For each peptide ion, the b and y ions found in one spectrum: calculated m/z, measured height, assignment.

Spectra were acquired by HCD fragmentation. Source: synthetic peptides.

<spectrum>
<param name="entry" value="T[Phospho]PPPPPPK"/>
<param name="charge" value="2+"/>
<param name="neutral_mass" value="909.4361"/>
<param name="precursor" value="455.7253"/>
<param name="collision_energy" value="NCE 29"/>
<mz>147.113 244.166 268.166 316.692 341.218 365.218 438.271 535.324 632.377 729.429</mz>
<rel_int>6 9 3 14 27 30 54 90 100 4</rel_int>
<ann>"y1" "y2" "y5(2+)" "y6(2+)" "y3" "y7(2+)" "y4" "y5" "y6" "y7"</ann>
</spectrum>

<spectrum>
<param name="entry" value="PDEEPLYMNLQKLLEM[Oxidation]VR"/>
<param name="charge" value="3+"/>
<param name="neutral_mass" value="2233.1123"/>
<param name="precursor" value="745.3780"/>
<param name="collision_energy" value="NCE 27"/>
<mz>175.119 213.087 342.130 421.223 452.768 471.172 516.797 550.265 568.225 630.361 663.349 681.309 695.881 776.433 777.413 786.392 833.955 844.372 882.481 904.528 947.002 975.413 1011.524 1032.587 1069.037 1089.456 1145.671 1202.540 1259.714 1390.755</mz>
<rel_int>3 29 21 3 2 44 1 6 2 3 10 4 7 13 12 2 5 5 100 6 14 2 21 5 22 3 1 1 2 2</rel_int>
<ann>"y1" "b2" "b3" "y3" "y7(2+)" "b4" "y8(2+)" "y4" "b5" "y10(2+)" "y5" "b6" "y11(2+)" "y6" "y12(2+)" "b13(2+)" "y13(2+)" "b7" "y14(2+)" "y7" "y15(2+)" "b8" "y16(2+)" "y8" "y17(2+)" "b9" "y9" "b10" "y10" "y11"</ann>
</spectrum>

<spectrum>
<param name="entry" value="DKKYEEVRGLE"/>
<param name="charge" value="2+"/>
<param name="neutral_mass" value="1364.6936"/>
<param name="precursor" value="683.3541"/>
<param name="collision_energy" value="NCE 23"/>
<mz>148.060 244.129 372.224 474.267 524.775 535.287 553.285 561.793 573.336 609.828 625.841 664.330 702.378 793.373 831.421 892.441 994.484 1122.579</mz>
<rel_int>5 23 19 5 7 14 7 72 14 36 100 9 14 6 25 3 73 28</rel_int>
<ann>"y1" "b2" "b3" "y4" "b8(2+)" "b4" "b9(2+)" "y9(2+)" "y5" "b10(2+)" "y10(2+)" "b5" "y6" "b6" "y7" "b7" "y8" "y9"</ann>
</spectrum>

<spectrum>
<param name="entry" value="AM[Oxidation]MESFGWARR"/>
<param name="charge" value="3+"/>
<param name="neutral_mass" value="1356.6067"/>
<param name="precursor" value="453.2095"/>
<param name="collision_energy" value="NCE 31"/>
<mz>175.119 219.080 323.183 396.717 402.257 440.233 504.754 570.274 643.792 645.358 879.458</mz>
<rel_int>11 9 3 6 1 29 31 100 5 2 2</rel_int>
<ann>"y1" "b2" "y5(2+)" "y6(2+)" "y3" "y7(2+)" "y8(2+)" "y9(2+)" "y10(2+)" "y5" "y7"</ann>
</spectrum>

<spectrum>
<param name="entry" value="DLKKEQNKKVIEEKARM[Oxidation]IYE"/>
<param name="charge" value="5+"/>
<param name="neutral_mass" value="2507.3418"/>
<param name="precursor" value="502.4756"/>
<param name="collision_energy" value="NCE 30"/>
<mz>148.060 229.118 311.124 371.552 404.575 442.270 485.284 492.777 528.263 556.825 592.784 606.359 614.351 649.326 662.901 695.721 698.861 718.053 727.422 733.416 791.944 798.381</mz>
<rel_int>100 7 25 20 14 9 12 12 6 12 8 10 3 12 4 15 9 3 12 15 5 3</rel_int>
<ann>"y1" "b2" "y2" "b9(3+)" "b10(3+)" "b11(3+)" "b12(3+)" "b8(2+)" "y8(2+)" "b9(2+)" "y9(2+)" "b10(2+)" "b5" "y10(2+)" "b11(2+)" "b17(3+)" "y11(2+)" "y17(3+)" "b12(2+)" "b18(3+)" "b13(2+)" "y6"</ann>
</spectrum>